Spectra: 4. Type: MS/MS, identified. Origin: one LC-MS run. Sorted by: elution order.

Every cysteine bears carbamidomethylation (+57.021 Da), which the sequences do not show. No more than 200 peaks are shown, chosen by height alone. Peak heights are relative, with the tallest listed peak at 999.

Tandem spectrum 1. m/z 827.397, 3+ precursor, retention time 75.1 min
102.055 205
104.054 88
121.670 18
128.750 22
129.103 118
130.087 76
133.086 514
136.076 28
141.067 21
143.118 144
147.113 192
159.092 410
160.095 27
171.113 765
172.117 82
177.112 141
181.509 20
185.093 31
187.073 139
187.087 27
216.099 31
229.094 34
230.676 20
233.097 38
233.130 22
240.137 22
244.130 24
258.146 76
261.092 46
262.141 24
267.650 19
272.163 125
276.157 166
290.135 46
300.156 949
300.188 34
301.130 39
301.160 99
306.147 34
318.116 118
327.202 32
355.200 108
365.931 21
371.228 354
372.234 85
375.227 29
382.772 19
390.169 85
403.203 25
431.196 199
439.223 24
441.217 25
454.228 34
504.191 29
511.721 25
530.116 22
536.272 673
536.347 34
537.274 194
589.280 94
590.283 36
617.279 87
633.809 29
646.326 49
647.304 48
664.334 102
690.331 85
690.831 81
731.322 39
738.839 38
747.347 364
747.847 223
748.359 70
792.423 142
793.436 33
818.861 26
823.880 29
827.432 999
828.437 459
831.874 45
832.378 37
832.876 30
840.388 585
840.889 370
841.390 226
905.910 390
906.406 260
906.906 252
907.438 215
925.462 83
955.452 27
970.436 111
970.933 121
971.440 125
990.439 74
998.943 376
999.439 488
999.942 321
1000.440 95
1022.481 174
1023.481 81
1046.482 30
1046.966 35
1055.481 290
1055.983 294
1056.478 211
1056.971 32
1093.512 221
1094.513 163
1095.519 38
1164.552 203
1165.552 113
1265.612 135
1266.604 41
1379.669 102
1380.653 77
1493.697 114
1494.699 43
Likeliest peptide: (+43.01)-AKKLGEMWNNTAADDKQPYEK (highly likely, 90%)
Molecular formula: C107H166N30O36S; Protein: High mobility group protein B1 (HMGB1, P09429); Position in protein: 126-146; Neutral mass: 2479.169 Da
Assignments: y1 +K = 147.113, y2 +E = 276.157, y3 +Y = 439.223, y4 +P = 536.272, y5 +Q = 664.334, y6 +K = 792.423, y7 +D = 907.438, y7++ = 454.228, y8 +D = 1022.481, y9 +A = 1093.512, y10 +A = 1164.552, y11 +T = 1265.612, y12 +N = 1379.669, y12++ = 690.331, y13 +N = 1493.697, y13++ = 747.347, y14++ +W = 840.388, y15++ +M = 905.910, y16++ +E = 970.436, y17++ +G = 998.943, y18++ +L = 1055.481, y1-H2O = 129.103, y1-NH3 = 130.087, y2-H2O = 258.146, y5-H2O = 646.326, y5-NH3 = 647.304, y13-NH3++ = 738.839, y14-NH3++ = 831.874, y17-NH3++ = 990.439, y18-H2O++ = 1046.482, y18-NH3++ = 1046.966, internal LG-CO = 143.118, internal LG = 171.113, internal GE = 187.073, internal NT = 216.099, internal NN = 229.094, internal EM-CO = 233.097, internal DK = 244.130, internal EM = 261.092, internal LGE = 300.156, internal WN = 301.130, internal PYE = 390.169, internal LGEM = 431.196, internal GEMW = 504.191, immonium E = 102.055, immonium M = 104.054, immonium Y = 136.076, immonium W = 159.092, immonium W M+1 = 160.095, internal LG M+1 = 172.117, internal LGE M+1 = 301.160, y4 M+1 = 537.274, y12++ M+1 = 690.831, y13++ M+1 = 747.847, y14-NH3++ M+1 = 832.378, y14-NH3++ M+2 = 832.876, y14++ M+1 = 840.889, y14++ M+2 = 841.390, y15++ M+1 = 906.406, y15++ M+2 = 906.906, y16++ M+1 = 970.933, y16++ M+2 = 971.440, y17++ M+1 = 999.439, y17++ M+2 = 999.942, y17++ M+3 = 1000.440, y8 M+1 = 1023.481, y18++ M+1 = 1055.983, y18++ M+2 = 1056.478, y18++ M+3 = 1056.971, y9 M+1 = 1094.513, y9 M+2 = 1095.519, y10 M+1 = 1165.552, y13 M+1 = 1494.699

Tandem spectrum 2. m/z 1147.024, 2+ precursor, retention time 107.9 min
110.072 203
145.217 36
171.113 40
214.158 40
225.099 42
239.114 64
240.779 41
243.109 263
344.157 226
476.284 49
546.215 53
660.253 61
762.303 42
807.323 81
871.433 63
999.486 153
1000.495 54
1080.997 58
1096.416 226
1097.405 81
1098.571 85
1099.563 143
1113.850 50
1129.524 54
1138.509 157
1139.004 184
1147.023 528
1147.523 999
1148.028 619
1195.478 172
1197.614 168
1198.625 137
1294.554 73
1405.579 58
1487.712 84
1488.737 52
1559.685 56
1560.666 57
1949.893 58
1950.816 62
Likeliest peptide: GILGYTEHQVVSSDFNSDTHS (almost certain, 99%)
Molecular formula: C98H145N27O37; Protein: Glyceraldehyde-3-phosphate dehydrogenase (GAPDH, P04406); Position in protein: 272-292; Neutral mass: 2292.033 Da
Assignments: y2 +HS = 243.109, y3 +T = 344.157, y5 +SD = 546.215, y6 +N = 660.253, y7 +F = 807.323, y10 +SSD = 1096.416, y11 +V = 1195.478, y12 +V = 1294.554, y14 +HQ = 1559.685, b2 +GI = 171.113, b8 = 871.433, b9 +Q = 999.486, b10 +V = 1098.571, b11 +V = 1197.614, b18 = 1949.893, y2-H2O = 225.099, y13-NH3 = 1405.579, prec-NH3++ = 1138.509, prec++ = 1147.023, internal TH = 239.114, immonium H = 110.072, b9 M+1 = 1000.495, prec-NH3++ M+1 = 1139.004, prec++ M+1 = 1147.523, prec++ M+2 = 1148.028, b11 M+1 = 1198.625

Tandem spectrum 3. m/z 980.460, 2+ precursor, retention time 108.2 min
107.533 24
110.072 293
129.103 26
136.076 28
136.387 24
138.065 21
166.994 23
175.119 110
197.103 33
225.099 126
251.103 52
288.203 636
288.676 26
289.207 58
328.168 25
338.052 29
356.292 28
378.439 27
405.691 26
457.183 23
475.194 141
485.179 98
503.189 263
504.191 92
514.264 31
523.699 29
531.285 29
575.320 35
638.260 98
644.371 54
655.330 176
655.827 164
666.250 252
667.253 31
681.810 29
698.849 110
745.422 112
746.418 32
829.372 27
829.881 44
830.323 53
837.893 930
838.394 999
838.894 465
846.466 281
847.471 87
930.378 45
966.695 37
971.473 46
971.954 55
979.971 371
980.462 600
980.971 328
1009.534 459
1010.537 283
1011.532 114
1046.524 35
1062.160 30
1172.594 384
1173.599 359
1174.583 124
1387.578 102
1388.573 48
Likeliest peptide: (+42.01)-SRDYSHYYTTIQDLR (highly likely, 90%)
Molecular formula: C86H126N24O29; Protein: Keratin, type I cytoskeletal 19 (KRT19, P08727); Position in protein: 124-138; Neutral mass: 1958.905 Da
Assignments: y1 +R = 175.119, y2 +L = 288.203, y4 +QD = 531.285, y5 +I = 644.371, y6 +T = 745.422, y7 +T = 846.466, y8 +Y = 1009.534, y9 +Y = 1172.594, y10++ +H = 655.330, y11++ +S = 698.849, y13++ +DY = 837.893, y4-NH3 = 514.264, y13-NH3++ = 829.372, prec-NH3++ = 971.954, prec++ = 980.462, internal SH-CO = 197.103, internal SH = 225.099, internal YS = 251.103, internal DYSH = 503.189, immonium H = 110.072, immonium Y = 136.076, y2 M+1 = 289.207, internal DYSH M+1 = 504.191, y10++ M+1 = 655.827, y6 M+1 = 746.418, y13++ M+1 = 838.394, y13++ M+2 = 838.894, y7 M+1 = 847.471, prec++ M+1 = 980.971, y8 M+1 = 1010.537, y8 M+2 = 1011.532, y9 M+1 = 1173.599

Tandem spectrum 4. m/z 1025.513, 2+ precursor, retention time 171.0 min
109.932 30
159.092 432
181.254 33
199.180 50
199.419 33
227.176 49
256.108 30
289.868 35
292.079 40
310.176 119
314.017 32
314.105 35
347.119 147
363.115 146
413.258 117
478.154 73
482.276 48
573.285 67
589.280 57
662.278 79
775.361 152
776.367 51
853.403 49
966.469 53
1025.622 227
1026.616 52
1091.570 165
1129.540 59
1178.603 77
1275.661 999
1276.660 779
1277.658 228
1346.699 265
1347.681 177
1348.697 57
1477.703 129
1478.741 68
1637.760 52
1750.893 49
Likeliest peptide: LLWCMAPSPSNGAELLYK (highly likely, 90%)
Molecular formula: C93H144N22O26S2; Protein: Receptor expression-enhancing protein 5 (REEP5, Q00765); Position in protein: 121-138; Neutral mass: 2049.011 Da
Assignments: y2 +YK = 310.176, y10 = 1091.570, y11 +S = 1178.603, y12 +P = 1275.661, y13 +A = 1346.699, y15 +CM = 1637.760, b2 +LL = 227.176, b3 +W = 413.258, b4 +C = 573.285, b6 +MA = 775.361, a2 = 199.180, internal CM = 292.079, internal WC = 347.119, internal CMA = 363.115, internal WCM = 478.154, immonium W = 159.092, b6 M+1 = 776.367, y12 M+1 = 1276.660, y12 M+2 = 1277.658

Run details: Material from Homo sapiens was analysed. Tissue lysates mixed with a heavy-labelled super-SILAC cell line mix, digested, mostly fractionated (e.g. into several fractions per sample) or run single-shot; LC-MS/MS on a Q Exactive. The sample: strain: MCF7; material: cell line. Peptide fragmentation: HCD.